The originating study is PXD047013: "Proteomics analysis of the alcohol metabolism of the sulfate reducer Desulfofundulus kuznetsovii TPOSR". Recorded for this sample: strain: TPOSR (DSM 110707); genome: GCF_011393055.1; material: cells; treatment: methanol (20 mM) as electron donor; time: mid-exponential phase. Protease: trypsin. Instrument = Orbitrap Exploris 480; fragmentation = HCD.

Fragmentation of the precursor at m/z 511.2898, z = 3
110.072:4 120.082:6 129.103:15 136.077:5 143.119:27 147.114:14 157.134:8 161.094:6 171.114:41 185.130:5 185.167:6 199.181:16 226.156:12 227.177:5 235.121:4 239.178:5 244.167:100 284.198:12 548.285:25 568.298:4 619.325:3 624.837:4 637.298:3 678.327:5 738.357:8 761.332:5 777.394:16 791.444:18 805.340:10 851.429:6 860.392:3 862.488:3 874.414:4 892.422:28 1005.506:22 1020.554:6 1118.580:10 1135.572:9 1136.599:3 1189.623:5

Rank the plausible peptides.
1. VALLDGTAPHVVDPK | 0.99

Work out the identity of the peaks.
{"y1": 147.114, "y2": 244.167, "y7": 791.444, "y8": 862.488, "y10": 1020.554, "y11": 1135.572, "y11 2+": 568.298, "y12 2+": 624.837, "b2": 171.114, "b3": 284.198, "y1-H2O": 129.103, "y2-H2O": 226.156, "a2": 143.119, "internal-AL-CO": 157.134, "internal-AL": 185.130, "internal-LL-CO": 199.181, "internal-LL": 227.177, "internal-PH": 235.121, "internal-PHVVD": 548.285, "H immonium": 110.072}

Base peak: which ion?
The peak at m/z 244.167 belongs to y2, i.e. the last 2 residues (PK), charge 1+.

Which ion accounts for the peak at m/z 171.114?
That's b2 at m/z 171.114, in other words the first 2 residues (VA), charge 1+.